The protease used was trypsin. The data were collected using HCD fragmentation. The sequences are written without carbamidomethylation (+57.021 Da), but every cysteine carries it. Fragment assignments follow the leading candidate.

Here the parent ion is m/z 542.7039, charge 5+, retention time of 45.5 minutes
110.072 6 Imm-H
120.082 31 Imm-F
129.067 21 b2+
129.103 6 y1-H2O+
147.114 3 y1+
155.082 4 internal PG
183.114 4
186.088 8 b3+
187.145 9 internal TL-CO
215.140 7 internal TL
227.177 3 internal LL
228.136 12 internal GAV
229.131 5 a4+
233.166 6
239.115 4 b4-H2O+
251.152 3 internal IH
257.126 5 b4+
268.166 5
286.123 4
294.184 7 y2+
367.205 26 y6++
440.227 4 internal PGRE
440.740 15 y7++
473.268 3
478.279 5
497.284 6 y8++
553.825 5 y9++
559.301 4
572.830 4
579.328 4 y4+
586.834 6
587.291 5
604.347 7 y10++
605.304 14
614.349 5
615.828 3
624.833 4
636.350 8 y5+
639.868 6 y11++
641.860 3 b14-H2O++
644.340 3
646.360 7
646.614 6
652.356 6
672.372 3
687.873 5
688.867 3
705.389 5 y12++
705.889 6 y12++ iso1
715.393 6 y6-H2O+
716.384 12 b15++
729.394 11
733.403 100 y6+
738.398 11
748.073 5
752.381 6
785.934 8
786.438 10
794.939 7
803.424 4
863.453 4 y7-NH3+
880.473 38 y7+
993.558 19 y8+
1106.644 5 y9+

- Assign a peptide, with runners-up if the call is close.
  GAGAVIHTHSKAAVMATLLFPGREFK
Estimated probability: 99%

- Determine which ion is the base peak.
  m/z 733.403 = y6+; the last 6 residues (PGREFK), charge 1+.

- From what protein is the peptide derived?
  Methylthioribulose-1-phosphate dehydratase (APIP, Q96GX9), residues 109 to 134.

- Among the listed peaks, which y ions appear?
  y1, y2, y4, y5, y6, y7, y8, y9, y10, y11 and y12.

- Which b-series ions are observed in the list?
  b2, b3, b4 and b15.